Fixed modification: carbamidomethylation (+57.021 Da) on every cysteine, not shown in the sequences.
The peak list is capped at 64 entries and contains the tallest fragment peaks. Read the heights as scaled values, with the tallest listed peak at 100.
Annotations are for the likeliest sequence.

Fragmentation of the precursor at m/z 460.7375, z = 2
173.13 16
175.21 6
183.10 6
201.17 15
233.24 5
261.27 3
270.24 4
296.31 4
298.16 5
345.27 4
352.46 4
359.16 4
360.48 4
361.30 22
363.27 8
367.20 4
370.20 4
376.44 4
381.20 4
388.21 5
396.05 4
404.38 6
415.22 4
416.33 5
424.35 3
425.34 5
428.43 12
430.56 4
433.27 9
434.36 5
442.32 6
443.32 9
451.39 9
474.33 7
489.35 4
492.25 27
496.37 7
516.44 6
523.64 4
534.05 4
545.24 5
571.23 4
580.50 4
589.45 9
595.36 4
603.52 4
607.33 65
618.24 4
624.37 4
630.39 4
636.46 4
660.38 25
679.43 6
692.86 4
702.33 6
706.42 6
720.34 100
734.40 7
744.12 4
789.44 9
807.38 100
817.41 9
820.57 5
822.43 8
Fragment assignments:
m/z 175.21: y(1)
m/z 363.27: y(3)
m/z 492.25: y(4)
m/z 607.33: y(5)
m/z 720.34: y(6)
m/z 807.38: y(7)
m/z 201.17: b(2)
m/z 345.27: y(3)-H2O
m/z 474.33: y(4)-H2O
m/z 702.33: y(6)-H2O
m/z 789.44: y(7)-H2O
m/z 183.10: b(2)-H2O
m/z 296.31: b(3)-H2O
m/z 173.13: a(2)
Best candidate: LSLDETSR [0.99]
Monoisotopic mass: 919.4611 Da
Precursor mass error: -0.7 ppm
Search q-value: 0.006
Neutral mass: 919.460 Da

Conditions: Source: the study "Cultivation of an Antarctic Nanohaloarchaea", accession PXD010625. Sample conditions: run type: fraction series; organism: Candidatus Nanohaloarchaeum antarcticus with Halorubrum lacusprofundi (enrichment co-culture); material: cells (whole cell protein extract); extract: SDS-PAGE gel slice, in-gel trypsin digest; fraction: gel slice 95-175 kDa. Proteolysis was carried out with trypsin. Run on Orbitrap Fusion Lumos. Expect fragment mass errors of up to 0.5 m/z.